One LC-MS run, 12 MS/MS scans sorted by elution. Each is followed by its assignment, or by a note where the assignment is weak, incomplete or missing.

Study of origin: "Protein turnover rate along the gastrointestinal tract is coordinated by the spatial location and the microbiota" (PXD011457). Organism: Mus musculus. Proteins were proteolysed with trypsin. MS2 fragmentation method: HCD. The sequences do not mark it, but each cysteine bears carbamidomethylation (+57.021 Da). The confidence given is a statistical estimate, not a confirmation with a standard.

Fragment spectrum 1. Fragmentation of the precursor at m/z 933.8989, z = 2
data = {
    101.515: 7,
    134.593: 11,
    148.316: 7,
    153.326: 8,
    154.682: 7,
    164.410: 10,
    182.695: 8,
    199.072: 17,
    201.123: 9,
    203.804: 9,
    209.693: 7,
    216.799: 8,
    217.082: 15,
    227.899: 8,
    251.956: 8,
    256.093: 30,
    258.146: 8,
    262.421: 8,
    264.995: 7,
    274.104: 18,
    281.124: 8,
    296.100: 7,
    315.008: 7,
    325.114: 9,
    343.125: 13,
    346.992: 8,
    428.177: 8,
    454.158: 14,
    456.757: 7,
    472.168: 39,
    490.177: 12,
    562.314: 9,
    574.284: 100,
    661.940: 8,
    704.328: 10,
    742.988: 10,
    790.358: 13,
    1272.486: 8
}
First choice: no peptide assigned

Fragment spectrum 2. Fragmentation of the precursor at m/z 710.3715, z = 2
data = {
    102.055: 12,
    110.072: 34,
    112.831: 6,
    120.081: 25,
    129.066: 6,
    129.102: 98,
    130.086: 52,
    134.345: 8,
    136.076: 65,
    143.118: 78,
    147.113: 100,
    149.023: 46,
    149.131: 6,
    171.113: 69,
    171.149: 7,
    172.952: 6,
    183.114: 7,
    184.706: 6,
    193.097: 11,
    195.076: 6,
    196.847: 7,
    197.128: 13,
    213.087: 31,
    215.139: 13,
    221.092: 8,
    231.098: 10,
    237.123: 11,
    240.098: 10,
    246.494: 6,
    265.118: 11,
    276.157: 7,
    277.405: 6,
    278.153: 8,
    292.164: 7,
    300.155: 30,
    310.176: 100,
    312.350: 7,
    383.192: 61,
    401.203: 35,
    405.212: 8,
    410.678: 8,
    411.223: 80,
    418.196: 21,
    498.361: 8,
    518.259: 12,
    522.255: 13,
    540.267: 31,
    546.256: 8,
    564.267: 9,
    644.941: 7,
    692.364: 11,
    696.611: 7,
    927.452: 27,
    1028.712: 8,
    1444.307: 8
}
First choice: no confident match

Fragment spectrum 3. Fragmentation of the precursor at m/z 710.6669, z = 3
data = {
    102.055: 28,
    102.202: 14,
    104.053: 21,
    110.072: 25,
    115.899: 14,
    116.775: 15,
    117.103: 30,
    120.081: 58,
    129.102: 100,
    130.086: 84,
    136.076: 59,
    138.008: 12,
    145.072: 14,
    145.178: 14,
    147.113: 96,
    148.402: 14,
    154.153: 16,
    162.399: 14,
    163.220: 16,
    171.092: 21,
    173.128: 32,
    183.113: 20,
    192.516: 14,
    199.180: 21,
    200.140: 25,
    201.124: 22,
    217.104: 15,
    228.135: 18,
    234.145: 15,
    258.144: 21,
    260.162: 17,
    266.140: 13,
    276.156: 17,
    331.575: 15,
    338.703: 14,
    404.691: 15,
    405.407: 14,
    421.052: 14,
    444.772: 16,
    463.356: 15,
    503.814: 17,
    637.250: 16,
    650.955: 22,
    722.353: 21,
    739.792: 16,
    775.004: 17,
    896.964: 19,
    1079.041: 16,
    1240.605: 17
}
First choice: none found

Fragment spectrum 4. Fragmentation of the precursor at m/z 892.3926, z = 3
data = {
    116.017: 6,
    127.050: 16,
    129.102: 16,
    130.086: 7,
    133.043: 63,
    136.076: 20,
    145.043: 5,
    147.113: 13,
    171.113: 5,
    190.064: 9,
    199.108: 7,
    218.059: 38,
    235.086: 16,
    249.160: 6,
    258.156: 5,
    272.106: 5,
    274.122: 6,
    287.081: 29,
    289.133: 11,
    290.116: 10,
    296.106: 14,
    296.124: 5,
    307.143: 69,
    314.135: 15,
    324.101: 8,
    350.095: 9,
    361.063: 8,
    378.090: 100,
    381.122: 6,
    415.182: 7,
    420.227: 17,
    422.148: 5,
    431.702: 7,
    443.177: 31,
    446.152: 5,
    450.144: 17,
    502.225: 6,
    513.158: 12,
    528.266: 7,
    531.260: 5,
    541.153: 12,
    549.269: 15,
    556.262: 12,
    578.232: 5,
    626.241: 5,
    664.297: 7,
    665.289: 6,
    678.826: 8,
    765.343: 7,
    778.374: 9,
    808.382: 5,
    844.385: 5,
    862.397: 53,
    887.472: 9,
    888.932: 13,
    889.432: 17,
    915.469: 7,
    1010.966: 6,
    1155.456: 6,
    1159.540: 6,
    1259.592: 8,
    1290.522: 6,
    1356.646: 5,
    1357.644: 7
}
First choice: no reliable match
Part of the spectrum fits: CGCYIEDTRYPPGGSVPTDEICK [z=3] - 147.113 y_1, 218.059 b_2, 307.143 y_2, 378.090 b_3, 420.227 y_3, 541.153 b_4, 549.269 y_4, 664.297 y_5, 765.343 y_6, 862.397 y_7, 1155.456 b_9, 1259.592 y_12, 1356.646 y_13

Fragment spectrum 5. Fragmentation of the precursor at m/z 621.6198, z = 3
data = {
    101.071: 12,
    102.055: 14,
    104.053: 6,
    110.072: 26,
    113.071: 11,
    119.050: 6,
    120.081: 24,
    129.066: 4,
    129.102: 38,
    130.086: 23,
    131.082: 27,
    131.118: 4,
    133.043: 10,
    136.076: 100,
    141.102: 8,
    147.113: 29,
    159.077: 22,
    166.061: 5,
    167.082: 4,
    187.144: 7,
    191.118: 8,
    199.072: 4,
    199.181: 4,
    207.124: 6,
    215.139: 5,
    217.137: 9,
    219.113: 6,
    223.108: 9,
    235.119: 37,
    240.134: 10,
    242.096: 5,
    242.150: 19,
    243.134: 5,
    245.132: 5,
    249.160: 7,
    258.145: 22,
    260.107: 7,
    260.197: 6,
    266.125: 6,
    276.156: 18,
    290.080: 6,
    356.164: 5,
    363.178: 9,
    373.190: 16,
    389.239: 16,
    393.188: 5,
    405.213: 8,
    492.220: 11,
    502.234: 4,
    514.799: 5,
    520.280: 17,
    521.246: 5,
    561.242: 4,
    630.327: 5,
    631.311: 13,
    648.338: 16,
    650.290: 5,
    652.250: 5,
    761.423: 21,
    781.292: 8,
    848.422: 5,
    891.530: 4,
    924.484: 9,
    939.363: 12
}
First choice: unassigned

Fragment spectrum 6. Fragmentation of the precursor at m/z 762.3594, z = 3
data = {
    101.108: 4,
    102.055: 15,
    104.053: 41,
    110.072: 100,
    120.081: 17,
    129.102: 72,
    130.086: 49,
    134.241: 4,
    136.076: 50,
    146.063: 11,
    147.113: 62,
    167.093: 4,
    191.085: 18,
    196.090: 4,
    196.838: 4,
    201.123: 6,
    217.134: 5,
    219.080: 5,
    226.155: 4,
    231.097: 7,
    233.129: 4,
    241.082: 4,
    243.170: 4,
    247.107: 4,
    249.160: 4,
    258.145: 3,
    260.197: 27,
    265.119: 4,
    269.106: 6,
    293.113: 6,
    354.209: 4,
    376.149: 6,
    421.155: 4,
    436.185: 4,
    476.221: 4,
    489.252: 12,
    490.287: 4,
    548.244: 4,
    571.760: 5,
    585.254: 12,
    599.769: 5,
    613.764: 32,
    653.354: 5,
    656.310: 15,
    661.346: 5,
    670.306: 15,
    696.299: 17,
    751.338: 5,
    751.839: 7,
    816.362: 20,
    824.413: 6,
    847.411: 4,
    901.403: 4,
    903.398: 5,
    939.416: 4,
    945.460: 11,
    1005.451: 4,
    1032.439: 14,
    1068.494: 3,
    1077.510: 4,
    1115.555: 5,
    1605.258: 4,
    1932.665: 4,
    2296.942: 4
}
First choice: not identified

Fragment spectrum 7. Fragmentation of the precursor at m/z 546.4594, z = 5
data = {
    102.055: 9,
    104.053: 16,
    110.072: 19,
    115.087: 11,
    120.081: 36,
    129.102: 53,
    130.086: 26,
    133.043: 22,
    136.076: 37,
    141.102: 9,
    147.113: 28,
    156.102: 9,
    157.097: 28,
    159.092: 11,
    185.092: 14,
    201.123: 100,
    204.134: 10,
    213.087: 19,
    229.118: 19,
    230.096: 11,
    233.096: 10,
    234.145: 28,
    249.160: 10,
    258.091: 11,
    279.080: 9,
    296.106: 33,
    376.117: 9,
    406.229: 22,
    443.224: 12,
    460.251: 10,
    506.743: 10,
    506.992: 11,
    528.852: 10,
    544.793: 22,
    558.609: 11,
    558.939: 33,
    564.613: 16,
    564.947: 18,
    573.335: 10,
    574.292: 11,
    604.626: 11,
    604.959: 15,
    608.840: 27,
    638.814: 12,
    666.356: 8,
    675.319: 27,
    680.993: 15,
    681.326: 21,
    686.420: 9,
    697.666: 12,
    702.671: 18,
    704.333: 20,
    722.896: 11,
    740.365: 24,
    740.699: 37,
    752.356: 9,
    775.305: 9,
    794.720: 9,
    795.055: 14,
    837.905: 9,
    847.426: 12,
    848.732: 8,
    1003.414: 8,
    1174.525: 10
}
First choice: no peptide assigned

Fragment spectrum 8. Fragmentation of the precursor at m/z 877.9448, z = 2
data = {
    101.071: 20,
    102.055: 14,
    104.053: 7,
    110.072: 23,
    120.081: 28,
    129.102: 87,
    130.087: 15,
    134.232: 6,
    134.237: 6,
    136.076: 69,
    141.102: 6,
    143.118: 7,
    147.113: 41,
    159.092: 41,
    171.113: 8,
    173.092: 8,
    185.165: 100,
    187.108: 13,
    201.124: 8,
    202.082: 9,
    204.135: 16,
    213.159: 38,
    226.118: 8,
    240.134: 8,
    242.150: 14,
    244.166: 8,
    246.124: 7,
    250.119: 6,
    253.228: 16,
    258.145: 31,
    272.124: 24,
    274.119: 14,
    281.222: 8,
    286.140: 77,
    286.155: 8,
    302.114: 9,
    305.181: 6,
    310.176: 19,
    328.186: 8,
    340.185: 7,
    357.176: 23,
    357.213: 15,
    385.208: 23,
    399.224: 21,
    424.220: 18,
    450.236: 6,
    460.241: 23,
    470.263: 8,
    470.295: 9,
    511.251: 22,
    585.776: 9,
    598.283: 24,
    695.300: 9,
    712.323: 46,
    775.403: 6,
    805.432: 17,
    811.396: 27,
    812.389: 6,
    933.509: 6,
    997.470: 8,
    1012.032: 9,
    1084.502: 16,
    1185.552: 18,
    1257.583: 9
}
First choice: not identified

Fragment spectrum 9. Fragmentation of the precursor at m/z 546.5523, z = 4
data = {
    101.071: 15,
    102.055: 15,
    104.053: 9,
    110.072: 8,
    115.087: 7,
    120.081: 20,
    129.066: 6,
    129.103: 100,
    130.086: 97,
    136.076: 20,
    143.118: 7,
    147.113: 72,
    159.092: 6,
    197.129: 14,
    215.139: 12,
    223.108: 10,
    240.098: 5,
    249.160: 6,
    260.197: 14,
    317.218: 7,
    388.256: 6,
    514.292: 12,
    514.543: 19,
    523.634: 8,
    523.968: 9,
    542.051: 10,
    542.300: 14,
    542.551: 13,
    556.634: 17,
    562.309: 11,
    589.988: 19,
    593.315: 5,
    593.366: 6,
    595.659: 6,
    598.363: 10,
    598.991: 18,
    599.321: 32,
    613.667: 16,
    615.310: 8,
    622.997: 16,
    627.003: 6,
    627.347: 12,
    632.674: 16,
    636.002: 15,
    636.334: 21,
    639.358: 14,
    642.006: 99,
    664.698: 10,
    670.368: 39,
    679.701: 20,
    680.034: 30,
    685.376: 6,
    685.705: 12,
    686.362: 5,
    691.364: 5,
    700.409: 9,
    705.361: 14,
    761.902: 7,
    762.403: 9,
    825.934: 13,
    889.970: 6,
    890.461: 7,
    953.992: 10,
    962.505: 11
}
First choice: no peptide assigned

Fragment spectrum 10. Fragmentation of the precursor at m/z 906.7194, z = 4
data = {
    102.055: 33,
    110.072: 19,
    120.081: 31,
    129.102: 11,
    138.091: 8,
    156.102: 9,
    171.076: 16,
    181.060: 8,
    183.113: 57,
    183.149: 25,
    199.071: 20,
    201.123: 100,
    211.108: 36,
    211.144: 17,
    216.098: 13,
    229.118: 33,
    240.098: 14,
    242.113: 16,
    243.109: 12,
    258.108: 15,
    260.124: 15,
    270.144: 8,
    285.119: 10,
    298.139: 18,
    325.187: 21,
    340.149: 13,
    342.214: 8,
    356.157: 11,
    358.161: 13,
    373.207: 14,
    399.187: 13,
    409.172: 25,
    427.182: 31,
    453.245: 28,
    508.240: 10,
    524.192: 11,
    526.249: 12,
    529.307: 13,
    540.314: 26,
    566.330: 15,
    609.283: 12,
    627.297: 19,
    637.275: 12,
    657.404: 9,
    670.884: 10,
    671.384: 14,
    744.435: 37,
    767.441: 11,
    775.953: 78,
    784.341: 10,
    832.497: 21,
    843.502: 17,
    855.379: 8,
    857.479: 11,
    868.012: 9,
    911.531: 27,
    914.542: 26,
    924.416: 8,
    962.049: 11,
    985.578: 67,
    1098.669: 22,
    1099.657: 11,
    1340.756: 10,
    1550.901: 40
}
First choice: not identified

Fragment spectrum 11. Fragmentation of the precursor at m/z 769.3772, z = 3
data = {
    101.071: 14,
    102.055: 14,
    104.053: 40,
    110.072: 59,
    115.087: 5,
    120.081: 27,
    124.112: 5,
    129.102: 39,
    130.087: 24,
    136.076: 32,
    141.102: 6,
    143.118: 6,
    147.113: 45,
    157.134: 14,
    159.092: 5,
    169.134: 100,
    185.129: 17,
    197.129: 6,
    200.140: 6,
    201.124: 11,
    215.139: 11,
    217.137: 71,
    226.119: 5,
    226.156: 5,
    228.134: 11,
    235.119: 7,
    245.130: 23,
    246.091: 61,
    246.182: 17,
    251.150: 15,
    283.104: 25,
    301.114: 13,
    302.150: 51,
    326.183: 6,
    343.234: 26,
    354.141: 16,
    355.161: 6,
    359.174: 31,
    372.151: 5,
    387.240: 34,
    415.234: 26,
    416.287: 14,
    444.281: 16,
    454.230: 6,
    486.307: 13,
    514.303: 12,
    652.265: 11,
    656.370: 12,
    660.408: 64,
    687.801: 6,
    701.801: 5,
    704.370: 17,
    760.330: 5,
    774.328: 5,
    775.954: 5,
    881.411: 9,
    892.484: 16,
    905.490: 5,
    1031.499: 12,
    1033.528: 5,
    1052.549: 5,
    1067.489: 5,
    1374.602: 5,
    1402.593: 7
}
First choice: IMGYDWAERCQHVPFGIVK - 90%
Fragment assignments: 101.071 immonium Q, 102.055 immonium E, 104.053 immonium M, 110.072 immonium H, 120.081 immonium F, 129.102 y_1-H2O, 130.087 y_1-NH3, 136.076 immonium Y, 147.113 y_1, 159.092 immonium W, 169.134 internal VP-CO, 197.129 internal VP, 217.137 a_2, 245.130 b_2, 246.182 y_2, 302.150 b_3, 415.234 internal PFGI, 416.287 y_4, 514.303 internal PFGIV, 660.408 y_6, 774.328 b_12++, 1031.499 y_17++

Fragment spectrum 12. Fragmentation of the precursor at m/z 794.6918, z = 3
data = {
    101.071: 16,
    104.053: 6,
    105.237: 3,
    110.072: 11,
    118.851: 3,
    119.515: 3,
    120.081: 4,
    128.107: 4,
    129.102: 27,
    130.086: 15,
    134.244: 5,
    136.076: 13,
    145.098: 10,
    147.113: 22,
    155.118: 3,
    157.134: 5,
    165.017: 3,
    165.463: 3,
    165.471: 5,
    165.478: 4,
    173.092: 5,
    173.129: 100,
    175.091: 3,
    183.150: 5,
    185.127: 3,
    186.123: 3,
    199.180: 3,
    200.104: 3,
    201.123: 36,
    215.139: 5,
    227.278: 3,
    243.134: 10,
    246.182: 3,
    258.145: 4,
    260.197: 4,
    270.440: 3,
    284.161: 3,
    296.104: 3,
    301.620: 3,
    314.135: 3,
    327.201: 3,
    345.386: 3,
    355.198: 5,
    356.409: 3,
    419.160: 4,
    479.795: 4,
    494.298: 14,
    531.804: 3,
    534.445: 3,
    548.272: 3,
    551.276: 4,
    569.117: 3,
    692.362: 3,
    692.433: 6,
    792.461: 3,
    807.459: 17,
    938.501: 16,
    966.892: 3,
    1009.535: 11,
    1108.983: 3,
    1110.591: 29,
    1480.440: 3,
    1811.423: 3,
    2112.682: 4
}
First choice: unidentified